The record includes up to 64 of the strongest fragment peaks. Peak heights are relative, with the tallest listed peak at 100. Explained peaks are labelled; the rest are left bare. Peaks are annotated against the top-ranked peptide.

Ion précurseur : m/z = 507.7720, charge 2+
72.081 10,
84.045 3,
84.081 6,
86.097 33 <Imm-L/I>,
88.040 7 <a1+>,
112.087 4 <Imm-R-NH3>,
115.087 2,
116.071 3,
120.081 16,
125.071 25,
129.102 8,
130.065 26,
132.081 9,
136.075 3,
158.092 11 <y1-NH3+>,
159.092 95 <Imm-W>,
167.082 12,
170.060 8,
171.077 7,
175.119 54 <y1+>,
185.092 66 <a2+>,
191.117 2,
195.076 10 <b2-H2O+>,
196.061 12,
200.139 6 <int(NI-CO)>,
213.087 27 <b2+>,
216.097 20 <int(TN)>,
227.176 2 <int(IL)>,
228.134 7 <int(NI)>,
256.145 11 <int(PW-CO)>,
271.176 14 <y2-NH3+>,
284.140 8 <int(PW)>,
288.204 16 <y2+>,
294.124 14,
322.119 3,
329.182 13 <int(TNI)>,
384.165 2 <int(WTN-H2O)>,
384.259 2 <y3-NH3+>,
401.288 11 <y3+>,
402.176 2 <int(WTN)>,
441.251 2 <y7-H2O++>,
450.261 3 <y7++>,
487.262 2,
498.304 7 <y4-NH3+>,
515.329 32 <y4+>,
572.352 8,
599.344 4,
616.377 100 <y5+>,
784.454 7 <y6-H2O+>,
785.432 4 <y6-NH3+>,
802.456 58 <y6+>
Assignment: DPWTNILR (confidence 99%)
Mods: none; Chemical formula: C46H71N13O13; Precursor mass error: +0.0 ppm; Intensity explained: 78%; Order not fixed by the main ion series: none

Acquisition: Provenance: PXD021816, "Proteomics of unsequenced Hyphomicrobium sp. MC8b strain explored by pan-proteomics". Sample organism: Hyphomicrobium sp. MC8b. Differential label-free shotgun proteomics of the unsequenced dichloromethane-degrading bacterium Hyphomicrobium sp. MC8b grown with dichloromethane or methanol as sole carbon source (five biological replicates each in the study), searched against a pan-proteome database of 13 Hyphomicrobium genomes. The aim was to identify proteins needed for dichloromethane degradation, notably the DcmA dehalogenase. Sample details: strain: MC8b; material: cells; medium: mineral minimal medium; time: exponential phase; genome: PRJEB40967. Cleaved with trypsin. Measurements were performed with Q Exactive HF as the instrument.